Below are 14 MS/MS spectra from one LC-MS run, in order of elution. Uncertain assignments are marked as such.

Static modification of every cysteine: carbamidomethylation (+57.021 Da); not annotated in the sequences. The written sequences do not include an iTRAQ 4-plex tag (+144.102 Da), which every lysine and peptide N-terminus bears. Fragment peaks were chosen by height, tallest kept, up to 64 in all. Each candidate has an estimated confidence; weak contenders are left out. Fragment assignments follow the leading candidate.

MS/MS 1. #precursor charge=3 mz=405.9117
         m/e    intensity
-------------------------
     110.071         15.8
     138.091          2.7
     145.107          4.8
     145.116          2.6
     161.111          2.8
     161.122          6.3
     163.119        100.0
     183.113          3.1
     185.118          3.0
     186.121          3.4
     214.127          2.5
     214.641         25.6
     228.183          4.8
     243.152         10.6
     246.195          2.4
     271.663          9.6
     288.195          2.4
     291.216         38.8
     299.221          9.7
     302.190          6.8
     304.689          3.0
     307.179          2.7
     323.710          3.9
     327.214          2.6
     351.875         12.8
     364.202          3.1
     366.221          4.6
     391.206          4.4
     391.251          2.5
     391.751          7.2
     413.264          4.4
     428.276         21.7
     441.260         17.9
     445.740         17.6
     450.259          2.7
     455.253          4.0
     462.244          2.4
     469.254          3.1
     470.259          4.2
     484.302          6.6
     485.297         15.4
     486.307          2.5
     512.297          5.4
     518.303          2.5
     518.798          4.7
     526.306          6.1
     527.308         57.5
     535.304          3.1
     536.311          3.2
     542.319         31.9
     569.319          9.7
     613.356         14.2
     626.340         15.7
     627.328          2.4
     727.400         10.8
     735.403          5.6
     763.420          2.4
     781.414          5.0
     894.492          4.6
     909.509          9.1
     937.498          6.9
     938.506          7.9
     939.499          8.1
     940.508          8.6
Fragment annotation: no ion series assigned
What it could be: unassigned

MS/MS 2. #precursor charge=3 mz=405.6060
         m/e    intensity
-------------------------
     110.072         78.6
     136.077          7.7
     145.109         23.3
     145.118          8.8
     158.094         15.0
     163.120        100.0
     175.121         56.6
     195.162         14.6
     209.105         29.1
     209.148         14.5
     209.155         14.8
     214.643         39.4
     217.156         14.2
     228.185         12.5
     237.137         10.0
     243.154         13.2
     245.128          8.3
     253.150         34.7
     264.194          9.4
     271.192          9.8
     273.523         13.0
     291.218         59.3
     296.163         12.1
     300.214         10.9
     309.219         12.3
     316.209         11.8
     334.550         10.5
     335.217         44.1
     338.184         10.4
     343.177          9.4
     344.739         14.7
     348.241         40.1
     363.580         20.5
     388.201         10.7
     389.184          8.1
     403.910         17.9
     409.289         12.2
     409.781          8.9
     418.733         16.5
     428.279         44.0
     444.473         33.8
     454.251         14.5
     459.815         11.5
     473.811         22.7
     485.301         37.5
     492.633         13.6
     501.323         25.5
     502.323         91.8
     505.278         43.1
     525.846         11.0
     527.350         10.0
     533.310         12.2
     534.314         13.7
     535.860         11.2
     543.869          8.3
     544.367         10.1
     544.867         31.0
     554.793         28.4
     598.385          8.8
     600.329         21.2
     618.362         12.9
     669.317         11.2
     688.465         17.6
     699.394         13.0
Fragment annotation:
y1 +K 291.218
y2 +H 428.279
y2(2+) 214.643
y3 +V 527.350
y4 +A 598.385
b1(2+) +K 209.155
b3(2+) +VT 309.219
b4 +A 688.465
b4(2+) 344.739
b3-H2O(2+) 300.214
immonium H 110.072
What it could be:
1) KVTAVHK | low
2) LSKAVHK | very low
More than one sequence is compatible with the scan.

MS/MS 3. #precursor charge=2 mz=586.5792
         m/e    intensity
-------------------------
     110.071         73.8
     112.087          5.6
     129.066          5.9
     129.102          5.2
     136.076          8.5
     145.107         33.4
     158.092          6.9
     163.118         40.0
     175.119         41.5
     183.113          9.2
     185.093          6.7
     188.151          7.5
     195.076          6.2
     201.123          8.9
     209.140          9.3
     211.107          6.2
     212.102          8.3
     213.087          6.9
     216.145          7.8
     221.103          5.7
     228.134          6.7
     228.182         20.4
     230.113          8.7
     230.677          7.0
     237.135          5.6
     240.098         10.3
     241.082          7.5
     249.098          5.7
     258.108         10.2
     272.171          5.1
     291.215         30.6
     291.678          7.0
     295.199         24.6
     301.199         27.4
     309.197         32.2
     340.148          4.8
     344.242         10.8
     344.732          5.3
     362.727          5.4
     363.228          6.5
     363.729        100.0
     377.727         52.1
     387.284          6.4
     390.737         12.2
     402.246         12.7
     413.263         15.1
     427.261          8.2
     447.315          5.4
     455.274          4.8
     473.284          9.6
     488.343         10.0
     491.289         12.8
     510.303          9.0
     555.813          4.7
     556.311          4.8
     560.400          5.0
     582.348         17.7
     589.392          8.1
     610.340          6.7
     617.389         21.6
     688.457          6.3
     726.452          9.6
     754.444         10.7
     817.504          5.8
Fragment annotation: no ion series assigned
What it could be: none found

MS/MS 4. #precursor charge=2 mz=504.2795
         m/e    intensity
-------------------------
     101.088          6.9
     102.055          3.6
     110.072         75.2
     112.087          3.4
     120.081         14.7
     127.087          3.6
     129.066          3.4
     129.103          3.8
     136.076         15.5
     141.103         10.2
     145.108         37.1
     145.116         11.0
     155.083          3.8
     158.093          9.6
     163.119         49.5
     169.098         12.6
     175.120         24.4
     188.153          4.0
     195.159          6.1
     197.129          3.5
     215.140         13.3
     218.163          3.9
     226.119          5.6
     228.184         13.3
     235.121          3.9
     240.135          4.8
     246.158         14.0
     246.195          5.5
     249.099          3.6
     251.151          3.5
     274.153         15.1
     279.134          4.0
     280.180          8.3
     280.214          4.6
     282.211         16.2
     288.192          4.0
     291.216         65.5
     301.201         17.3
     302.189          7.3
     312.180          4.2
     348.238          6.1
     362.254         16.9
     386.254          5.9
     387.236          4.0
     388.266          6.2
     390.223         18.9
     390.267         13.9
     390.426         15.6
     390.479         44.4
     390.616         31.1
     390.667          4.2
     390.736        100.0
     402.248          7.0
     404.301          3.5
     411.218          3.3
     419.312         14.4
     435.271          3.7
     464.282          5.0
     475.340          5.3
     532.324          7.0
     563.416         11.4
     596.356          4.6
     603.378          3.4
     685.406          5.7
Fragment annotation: no ion series assigned
What it could be: no reliable match

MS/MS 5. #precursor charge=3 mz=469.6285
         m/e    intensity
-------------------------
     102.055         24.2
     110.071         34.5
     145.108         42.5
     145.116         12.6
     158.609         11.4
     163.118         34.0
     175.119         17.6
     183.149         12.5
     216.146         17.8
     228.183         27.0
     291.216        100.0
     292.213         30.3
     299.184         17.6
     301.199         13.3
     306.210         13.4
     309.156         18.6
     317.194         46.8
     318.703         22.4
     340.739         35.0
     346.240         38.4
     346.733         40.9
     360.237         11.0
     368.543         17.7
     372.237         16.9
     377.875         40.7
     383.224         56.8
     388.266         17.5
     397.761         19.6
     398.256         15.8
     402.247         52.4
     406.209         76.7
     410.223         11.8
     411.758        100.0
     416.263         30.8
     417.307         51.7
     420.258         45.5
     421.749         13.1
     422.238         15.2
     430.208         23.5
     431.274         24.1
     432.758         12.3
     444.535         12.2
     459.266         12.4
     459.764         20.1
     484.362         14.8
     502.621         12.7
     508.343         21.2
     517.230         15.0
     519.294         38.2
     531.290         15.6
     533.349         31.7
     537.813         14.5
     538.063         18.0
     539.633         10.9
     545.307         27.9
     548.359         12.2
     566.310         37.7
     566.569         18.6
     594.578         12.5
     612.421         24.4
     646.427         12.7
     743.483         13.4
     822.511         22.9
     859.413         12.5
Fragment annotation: no ion series assigned
What it could be: no reliable match

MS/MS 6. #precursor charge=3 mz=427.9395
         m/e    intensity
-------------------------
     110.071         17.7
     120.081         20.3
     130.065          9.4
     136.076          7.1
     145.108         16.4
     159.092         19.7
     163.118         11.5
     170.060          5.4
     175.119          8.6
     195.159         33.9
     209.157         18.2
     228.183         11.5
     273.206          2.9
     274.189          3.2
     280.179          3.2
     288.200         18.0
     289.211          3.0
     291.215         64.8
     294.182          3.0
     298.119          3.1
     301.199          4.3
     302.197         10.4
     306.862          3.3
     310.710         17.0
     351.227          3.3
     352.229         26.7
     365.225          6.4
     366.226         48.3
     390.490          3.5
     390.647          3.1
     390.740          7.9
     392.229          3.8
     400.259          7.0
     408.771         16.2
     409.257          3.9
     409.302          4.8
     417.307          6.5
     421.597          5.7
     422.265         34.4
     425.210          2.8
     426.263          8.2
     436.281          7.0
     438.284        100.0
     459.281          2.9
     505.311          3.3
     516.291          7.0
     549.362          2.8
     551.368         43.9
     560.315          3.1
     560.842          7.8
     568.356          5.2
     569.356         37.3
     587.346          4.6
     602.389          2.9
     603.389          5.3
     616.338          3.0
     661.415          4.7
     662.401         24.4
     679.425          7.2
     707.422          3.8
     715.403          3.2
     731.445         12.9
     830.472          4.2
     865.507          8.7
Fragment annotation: no ion series assigned
What it could be: unknown

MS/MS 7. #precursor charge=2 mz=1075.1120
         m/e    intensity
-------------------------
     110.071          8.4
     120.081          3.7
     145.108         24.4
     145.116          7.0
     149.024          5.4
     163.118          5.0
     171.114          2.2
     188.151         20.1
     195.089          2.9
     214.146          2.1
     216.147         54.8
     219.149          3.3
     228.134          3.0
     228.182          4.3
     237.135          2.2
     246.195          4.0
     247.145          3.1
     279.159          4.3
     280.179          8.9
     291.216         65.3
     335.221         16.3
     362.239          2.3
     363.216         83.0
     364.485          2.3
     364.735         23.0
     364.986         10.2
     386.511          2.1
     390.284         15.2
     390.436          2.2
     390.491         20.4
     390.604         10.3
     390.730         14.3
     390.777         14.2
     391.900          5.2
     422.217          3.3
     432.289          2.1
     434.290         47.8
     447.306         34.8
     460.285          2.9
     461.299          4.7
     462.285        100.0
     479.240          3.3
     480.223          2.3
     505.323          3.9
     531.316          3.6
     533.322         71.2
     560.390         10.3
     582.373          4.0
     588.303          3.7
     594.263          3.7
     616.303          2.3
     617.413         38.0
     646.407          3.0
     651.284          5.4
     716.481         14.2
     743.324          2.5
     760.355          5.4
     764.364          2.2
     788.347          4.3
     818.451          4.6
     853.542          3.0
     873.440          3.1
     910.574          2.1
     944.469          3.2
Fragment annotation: no ion series assigned
What it could be: unidentified

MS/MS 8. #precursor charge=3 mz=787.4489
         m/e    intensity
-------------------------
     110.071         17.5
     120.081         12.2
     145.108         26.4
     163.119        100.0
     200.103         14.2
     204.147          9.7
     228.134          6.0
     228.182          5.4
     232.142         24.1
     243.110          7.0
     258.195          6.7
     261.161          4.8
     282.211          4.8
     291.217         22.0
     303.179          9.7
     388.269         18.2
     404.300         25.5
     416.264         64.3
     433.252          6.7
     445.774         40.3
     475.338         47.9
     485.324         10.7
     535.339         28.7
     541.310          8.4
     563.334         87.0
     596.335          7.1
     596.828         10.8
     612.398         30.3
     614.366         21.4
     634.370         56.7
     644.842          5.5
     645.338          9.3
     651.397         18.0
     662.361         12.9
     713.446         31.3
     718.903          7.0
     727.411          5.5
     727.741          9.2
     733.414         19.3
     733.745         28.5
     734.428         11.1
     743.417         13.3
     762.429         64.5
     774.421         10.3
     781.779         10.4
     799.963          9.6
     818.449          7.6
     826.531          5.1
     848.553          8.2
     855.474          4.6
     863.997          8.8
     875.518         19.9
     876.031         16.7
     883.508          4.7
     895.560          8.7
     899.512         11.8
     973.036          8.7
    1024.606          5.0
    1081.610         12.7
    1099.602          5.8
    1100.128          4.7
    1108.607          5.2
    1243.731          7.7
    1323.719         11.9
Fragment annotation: no ion series assigned
What it could be: unknown

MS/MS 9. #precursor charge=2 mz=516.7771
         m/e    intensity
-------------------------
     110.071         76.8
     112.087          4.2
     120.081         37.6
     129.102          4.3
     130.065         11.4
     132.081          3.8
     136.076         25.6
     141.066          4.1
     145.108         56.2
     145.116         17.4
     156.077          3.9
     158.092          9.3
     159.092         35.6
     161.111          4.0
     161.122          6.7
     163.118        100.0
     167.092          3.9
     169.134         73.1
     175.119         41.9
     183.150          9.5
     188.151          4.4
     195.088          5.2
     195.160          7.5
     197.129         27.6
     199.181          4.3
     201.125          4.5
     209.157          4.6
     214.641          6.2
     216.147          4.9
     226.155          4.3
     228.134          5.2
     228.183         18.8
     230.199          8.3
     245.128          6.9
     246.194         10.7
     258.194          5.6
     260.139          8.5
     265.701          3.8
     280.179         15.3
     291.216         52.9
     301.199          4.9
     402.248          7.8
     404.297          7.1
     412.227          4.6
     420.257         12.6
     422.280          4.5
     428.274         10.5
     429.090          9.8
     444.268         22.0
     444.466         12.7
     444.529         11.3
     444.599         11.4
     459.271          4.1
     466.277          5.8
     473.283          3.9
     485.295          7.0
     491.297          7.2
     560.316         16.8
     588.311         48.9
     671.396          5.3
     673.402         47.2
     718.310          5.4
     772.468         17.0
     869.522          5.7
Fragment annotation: no ion series assigned
What it could be: no reliable match

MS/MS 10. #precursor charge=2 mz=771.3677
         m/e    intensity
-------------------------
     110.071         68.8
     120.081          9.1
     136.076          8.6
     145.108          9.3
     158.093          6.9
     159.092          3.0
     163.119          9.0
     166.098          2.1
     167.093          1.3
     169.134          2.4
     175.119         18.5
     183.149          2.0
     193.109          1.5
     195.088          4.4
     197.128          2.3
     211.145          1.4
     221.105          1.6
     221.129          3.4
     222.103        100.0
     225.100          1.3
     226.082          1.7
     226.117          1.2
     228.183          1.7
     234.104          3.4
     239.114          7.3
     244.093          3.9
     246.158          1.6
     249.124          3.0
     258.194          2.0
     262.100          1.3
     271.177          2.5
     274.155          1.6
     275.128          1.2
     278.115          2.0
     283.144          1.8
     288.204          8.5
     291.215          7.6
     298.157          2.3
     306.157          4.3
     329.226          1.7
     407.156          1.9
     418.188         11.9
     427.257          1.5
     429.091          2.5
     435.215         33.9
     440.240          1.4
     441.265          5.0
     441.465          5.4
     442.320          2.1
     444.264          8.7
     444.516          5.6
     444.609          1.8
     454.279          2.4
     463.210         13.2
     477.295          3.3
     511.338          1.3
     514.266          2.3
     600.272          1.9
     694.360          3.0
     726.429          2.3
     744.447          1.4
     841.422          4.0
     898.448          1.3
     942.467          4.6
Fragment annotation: no ion series assigned
What it could be: no peptide assigned

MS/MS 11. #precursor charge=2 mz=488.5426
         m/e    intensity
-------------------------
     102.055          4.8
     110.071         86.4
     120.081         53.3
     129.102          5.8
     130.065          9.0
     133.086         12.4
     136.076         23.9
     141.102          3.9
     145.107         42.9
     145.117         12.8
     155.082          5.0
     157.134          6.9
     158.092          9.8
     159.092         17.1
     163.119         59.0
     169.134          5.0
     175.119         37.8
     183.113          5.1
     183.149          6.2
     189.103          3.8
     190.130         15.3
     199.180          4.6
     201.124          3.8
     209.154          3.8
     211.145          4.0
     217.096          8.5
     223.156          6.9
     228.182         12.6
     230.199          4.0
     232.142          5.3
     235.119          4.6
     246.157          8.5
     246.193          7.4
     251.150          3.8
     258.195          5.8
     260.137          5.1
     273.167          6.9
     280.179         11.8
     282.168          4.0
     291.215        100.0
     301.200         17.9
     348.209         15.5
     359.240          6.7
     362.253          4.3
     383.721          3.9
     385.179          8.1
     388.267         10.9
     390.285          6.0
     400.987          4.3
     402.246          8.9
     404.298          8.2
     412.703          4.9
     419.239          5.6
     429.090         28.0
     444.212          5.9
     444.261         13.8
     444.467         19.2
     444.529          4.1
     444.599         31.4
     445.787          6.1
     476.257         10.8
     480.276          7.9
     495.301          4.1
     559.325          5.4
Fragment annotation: no ion series assigned
What it could be: unidentified

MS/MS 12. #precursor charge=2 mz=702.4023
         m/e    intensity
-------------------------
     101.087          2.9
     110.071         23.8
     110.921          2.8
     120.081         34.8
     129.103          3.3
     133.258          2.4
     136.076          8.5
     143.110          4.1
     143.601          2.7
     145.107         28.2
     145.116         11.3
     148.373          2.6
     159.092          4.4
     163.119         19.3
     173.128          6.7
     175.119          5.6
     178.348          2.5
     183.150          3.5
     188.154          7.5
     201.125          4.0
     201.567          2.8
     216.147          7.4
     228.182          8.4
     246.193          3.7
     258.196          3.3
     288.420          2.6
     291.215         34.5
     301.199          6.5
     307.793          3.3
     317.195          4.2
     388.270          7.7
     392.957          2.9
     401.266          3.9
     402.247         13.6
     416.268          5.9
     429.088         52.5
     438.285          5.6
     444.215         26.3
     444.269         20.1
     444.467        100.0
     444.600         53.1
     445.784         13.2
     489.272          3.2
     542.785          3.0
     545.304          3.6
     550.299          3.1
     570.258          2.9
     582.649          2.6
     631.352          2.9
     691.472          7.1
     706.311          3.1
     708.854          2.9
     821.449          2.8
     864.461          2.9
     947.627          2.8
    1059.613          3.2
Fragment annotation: no ion series assigned
What it could be: unassigned

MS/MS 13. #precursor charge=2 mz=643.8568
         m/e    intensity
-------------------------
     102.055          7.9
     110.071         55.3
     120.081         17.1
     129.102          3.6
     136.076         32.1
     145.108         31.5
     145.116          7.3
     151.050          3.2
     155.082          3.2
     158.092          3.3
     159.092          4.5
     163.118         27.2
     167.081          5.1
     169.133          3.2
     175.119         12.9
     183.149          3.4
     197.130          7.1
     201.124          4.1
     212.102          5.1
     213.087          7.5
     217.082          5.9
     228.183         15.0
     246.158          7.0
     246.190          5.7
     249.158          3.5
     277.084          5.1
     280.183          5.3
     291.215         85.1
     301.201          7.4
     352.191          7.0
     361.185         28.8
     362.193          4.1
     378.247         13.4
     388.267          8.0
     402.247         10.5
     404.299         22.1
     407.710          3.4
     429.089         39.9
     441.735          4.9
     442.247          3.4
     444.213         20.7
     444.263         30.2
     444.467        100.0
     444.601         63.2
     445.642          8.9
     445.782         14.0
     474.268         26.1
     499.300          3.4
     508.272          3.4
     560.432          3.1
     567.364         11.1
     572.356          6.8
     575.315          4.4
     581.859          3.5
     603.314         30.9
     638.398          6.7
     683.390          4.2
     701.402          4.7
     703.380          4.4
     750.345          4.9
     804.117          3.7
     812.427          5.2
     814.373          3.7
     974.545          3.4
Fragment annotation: no ion series assigned
What it could be: not identified

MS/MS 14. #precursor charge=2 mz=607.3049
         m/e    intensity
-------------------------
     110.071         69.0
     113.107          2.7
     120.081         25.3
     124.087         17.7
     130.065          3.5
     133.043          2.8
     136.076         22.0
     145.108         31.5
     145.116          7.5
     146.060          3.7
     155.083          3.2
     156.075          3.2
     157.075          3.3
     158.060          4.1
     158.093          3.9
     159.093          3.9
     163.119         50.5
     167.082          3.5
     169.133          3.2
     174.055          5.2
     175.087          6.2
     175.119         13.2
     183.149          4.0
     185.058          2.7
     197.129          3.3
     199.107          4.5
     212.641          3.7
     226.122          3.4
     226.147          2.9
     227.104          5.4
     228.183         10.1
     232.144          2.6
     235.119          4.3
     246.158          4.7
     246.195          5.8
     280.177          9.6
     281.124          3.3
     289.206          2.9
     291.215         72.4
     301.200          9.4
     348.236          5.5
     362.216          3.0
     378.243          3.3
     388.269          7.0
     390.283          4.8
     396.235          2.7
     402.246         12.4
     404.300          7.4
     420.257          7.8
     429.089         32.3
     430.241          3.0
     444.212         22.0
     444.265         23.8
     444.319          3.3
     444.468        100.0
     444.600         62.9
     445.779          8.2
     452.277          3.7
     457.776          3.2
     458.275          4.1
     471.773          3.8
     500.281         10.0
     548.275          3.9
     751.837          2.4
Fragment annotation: no ion series assigned
What it could be: no confident match

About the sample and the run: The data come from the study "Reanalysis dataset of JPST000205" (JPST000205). Organism: Homo sapiens. Conditions of this sample: strain: HCT116; material: cells; health: colorectal cancer; itraq mix: metastatic clone (116, 117) vs non-metastatic parent clone (114, 115). The protein sample was treated with trypsin for digestion. Data were collected on LTQ Orbitrap Velos.